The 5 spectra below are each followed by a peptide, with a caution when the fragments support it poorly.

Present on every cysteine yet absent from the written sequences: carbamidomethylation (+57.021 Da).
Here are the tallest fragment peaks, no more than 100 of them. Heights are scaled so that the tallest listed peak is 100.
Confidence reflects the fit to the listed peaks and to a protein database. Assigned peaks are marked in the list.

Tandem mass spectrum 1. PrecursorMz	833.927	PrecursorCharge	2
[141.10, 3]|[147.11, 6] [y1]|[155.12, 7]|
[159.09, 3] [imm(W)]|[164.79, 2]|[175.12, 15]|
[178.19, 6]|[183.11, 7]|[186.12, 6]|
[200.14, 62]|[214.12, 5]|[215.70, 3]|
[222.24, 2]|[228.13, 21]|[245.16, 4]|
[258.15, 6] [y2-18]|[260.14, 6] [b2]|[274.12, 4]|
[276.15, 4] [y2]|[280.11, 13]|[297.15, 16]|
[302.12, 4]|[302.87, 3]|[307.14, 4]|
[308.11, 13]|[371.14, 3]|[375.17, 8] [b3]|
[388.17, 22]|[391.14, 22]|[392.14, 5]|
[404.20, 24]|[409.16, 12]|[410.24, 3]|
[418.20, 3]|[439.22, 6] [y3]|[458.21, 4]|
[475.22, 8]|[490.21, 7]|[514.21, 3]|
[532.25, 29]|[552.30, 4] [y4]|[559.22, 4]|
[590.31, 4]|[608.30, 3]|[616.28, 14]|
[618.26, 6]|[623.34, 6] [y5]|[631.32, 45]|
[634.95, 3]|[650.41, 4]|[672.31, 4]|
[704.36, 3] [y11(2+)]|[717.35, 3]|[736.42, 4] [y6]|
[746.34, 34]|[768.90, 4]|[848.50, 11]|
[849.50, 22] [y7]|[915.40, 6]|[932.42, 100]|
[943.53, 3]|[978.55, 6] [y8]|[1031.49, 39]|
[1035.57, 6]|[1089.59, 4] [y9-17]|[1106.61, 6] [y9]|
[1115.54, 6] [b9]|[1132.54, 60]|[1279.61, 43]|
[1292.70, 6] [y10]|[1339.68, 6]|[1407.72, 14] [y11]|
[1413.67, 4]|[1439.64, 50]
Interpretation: MKDWQEIIALYEK
How sure: 0.90
Theoretical neutral mass: 1665.8436 Da; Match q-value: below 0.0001; Neutral mass: 1665.839 Da
Another precursor seems to contribute: NICFTVWDVGGQDR (2+), giving y1 175.12; b2 228.13; b3 388.17; y3 418.20; y4 475.22; y5 532.25; y6 631.32; y7 746.34; y8 932.42; y9 1031.49; y10 1132.54; y11 1279.61; y12 1439.64

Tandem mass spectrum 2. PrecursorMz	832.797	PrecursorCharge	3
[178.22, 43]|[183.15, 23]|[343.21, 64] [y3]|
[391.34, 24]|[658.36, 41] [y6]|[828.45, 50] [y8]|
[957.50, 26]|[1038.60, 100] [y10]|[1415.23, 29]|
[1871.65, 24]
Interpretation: KTLIANDGTALGVGFPIGITVDPAR
How sure: 0.60
Neutral mass: 2495.369 Da

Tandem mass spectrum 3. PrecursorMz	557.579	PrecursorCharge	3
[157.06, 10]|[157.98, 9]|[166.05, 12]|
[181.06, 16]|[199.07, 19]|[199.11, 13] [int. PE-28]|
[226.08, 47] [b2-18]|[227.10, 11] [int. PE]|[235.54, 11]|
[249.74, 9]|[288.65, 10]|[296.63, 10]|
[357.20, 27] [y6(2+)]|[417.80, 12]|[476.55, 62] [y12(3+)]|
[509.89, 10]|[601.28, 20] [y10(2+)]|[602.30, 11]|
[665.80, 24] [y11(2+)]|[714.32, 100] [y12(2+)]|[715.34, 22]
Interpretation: ENPEEDEDQRNPAK
How sure: 0.90
Theoretical neutral mass: 1669.7180 Da; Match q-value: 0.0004; Neutral mass: 1669.715 Da

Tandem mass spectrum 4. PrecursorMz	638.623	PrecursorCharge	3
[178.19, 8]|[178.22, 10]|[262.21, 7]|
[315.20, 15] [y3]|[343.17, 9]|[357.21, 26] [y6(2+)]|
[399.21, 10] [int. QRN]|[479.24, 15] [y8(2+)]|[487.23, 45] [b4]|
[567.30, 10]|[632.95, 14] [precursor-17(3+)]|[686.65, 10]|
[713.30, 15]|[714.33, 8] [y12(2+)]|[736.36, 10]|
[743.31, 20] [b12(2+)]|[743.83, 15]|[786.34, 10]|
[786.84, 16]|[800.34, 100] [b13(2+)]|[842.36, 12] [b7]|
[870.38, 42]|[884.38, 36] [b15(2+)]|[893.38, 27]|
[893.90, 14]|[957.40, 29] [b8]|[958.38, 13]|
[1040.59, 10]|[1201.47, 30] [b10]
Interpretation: SRENPEEDEDQRNPAK
How sure: 0.90
Theoretical neutral mass: 1912.8511 Da; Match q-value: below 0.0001; Neutral mass: 1912.847 Da

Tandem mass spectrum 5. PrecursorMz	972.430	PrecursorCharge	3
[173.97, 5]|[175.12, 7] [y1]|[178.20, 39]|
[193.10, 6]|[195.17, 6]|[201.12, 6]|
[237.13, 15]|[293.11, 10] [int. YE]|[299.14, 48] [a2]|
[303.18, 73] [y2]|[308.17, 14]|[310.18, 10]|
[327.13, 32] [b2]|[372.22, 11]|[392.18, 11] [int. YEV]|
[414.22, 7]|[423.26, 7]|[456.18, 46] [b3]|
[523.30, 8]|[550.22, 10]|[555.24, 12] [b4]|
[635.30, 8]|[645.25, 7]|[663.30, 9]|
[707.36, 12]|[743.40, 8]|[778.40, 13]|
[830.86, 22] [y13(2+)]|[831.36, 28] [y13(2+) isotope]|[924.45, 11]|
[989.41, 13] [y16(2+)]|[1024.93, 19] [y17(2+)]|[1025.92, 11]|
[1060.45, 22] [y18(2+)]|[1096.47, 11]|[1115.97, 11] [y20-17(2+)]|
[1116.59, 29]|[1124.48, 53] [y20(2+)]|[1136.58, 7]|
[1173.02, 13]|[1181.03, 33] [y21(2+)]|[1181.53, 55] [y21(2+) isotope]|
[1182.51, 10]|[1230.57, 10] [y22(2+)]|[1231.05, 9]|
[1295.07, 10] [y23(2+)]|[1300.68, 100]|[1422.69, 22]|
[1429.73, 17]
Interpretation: YYEVLGAAATTDYNNNHEGREEDQR
How sure: 0.90
Theoretical neutral mass: 2914.2754 Da; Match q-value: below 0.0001; Neutral mass: 2914.268 Da

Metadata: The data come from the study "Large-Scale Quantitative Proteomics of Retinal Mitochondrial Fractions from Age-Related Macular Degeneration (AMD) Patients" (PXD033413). Species of origin: Homo sapiens. Proteins were cut into peptides with trypsin. The data come from Orbitrap Fusion Lumos.